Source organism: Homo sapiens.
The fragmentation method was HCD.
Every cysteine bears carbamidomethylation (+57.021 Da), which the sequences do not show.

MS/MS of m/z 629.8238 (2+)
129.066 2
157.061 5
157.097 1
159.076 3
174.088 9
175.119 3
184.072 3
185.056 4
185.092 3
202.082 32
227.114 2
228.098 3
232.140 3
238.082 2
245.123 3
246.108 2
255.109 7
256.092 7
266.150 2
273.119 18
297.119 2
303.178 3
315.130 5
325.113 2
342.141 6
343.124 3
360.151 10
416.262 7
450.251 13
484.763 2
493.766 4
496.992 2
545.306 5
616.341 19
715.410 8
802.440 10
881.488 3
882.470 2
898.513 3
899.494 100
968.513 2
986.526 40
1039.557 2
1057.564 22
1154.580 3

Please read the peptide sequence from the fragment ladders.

The precursor sits at m/z 629.8238 with charge 2+, so the neutral mass is 1257.633 Da.

y series (read from the C-terminus; start 19.018, water plus a proton):
y1 175.119: +156.101 = R
y2 232.140: +57.021 = G
y3 303.178: +71.038 = A
y4 416.262: +113.084 = L/I
y5 545.306: +129.044 = a mass that would fit E
y6 616.341: +71.035 = A
y7 715.410: +99.069 = V
y8 802.440: +87.030 = S
y9 899.494: +97.054 = P
y10 986.526: +87.032 = S
y11 1057.564: +71.038 = A
From the final y ion to the full peptide (MH+): 201.08 = tentatively N + S, order unknown

Start at 1.007 (a proton) and follow the b series from the N-terminus:
b2 202.082: +201.075 = tentatively N + S, order unknown
b3 273.119: +71.037 = A
b4 360.151: +87.032 = S

These steps get as far as (201.075 Da)ASPSVA(129.044 Da)LAGR, leaving the gaps open. I and L are not distinguished.

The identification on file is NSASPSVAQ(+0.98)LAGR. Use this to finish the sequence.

Gap 201.075 -> NS (201.075)
Gap 129.044 -> Q(+0.98) (129.043)
The whole peptide comes to 1257.631 Da, against 1257.633 measured.

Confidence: almost certain, 99%
Annotation:
175.119 → y1
232.140 → y2
303.178 → y3
416.262 → y4
545.306 → y5
616.341 → y6
715.410 → y7
802.440 → y8
899.494 → y9
450.251 → y9^2+
986.526 → y10
493.766 → y10^2+
1057.564 → y11
202.082 → b2
273.119 → b3
360.151 → b4
881.488 → y9-H2O
882.470 → y9-NH3
968.513 → y10-H2O
484.763 → y10-H2O^2+
1039.557 → y11-H2O
184.072 → b2-H2O
185.056 → b2-NH3
255.109 → b3-H2O
256.092 → b3-NH3
342.141 → b4-H2O
343.124 → b4-NH3
174.088 → a2
245.123 → a3
129.066 → internal-AG
157.097 → internal-SP-CO
159.076 → internal-SA
185.092 → internal-SP
228.098 → internal-SAS-H2O
246.108 → internal-SAS